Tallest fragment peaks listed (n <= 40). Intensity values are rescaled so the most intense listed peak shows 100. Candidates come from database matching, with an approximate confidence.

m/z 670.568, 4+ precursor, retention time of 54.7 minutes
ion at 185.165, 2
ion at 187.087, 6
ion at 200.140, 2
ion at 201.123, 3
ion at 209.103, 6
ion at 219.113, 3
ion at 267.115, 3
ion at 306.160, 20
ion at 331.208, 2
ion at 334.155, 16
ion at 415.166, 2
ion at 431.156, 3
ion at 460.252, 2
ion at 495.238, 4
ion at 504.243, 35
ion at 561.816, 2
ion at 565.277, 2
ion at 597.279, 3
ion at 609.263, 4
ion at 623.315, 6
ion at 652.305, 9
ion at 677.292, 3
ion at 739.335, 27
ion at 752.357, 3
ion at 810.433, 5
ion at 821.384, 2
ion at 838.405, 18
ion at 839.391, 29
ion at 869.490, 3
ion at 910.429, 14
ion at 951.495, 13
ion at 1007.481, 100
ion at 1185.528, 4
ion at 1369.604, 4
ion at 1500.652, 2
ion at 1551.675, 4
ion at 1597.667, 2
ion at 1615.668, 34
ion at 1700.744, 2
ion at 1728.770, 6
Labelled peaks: 565.277 = y4, 652.305 = y5, 739.335 = y6, 838.405 = y7, 951.495 = y8, 209.103 = b2, 609.263 = b6, 1369.604 = b13, 1500.652 = b14, 1615.668 = b15, 1728.770 = b16, 821.384 = y7-NH3, 1551.675 = b15-CH4SO, 1597.667 = b15-H2O, 415.166 = int PAMD
Peptide matches:
* AHEDGVKETM[Oxidation]SPAMDILVSSNFER (75%)
* AHEDGVKETMSPAM[Oxidation]DILVSSNFER (15%)
From protein: Threonine synthase (SMACR_08873, A0A8S8ZFR0)
Observed mass: 2678.243 Da

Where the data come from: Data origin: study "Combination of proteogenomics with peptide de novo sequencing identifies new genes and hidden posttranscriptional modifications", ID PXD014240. Sample origin: Sordaria macrospora. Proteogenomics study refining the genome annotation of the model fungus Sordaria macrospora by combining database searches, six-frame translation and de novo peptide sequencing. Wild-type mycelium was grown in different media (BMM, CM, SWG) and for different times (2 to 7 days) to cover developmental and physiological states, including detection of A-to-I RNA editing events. Sample conditions: strain: R19027 (wild type); genotype: wild type; genome: PRJNA391581; material: mycelium; time: 7 days; medium: BMM liquid medium; method: trypsin digestion, pH 8. Digestion protease: trypsin.